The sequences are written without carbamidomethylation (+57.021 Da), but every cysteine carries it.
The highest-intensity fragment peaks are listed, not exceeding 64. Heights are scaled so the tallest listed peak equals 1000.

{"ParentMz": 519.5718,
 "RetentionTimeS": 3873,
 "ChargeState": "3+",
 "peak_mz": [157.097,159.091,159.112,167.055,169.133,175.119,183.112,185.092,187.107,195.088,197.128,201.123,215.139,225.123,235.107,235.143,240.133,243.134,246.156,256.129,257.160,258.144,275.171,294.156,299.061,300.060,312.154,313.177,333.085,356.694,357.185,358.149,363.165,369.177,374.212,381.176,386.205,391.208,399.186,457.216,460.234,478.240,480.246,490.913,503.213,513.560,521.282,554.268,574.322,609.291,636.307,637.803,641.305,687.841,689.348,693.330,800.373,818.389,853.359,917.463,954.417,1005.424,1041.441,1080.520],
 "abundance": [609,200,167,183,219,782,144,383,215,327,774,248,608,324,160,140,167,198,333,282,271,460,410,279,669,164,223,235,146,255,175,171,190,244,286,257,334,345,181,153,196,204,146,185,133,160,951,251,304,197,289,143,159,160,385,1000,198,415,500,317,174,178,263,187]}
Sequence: EISSVSTCGDFQAR, very high, 99%
Molecular formula: C63H101N19O25S; Matched intensity: 35%; Cleavages seen: 10 of 13; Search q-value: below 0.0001; Source protein: Serine--tRNA ligase (serS, Q5LR07); Protein's organism: Ruegeria pomeroyi; Measured neutral mass: 1555.694 Da; Residues whose order the peaks leave open: E1-I2, S3-V5
Marked peaks: [(175.119, "y1"), (215.139, "a2"), (225.123, "b2-H2O"), (243.134, "b2"), (246.156, "y2"), (312.154, "b3-H2O"), (333.085, "CGD internal"), (357.185, "y3-NH3"), (374.212, "y3"), (399.186, "b4-H2O"), (513.560, "precursor-H2O+++"), (521.282, "y4"), (636.307, "y5"), (693.330, "y6"), (853.359, "y7"), (954.417, "y8"), (1041.441, "y9")]
Further peaks fit a co-eluting peptide: SPVGHYVEDGIEQK [z=3] - b2 185.092, y2 275.171, b5 478.240, y5 574.322, b6 641.305, y6 689.348, y7 818.389, y9 1080.520

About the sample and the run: The study's record names Alteromonas macleodii and Ruegeria pomeroyi DSS-3. The peptides come from proteins digested with trypsin. The instrument used was Orbitrap Fusion.